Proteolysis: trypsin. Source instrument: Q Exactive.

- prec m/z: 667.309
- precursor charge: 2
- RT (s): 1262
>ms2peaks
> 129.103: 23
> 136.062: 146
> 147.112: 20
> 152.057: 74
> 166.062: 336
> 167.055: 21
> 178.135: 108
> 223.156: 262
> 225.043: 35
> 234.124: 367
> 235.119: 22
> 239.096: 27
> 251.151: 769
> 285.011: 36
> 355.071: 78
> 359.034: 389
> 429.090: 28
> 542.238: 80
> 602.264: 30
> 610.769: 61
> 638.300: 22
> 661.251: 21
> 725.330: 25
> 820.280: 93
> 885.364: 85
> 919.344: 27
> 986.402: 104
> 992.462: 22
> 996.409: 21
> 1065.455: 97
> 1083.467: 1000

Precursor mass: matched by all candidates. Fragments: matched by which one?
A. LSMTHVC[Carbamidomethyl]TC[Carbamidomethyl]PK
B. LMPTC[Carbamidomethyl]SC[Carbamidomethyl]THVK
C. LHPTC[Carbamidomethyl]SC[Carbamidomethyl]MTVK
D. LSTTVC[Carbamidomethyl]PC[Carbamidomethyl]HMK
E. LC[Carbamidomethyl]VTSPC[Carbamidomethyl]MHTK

It's C: LHPTC[Carbamidomethyl]SC[Carbamidomethyl]MTVK. Count of matched b and y ions: 2 for A, 2 for B, 9 for C, 2 for D and 2 for E.

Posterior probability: 0.99
Annotation:
129.103  y1-H2O+
147.112  y1+
223.156  a2+
235.119  internal-HP
251.151  b2+
542.238  y9++
610.769  y10++
638.300  y5+
725.330  y6+
885.364  y7+
986.402  y8+
1065.455  y9-H2O+
1083.467  y9+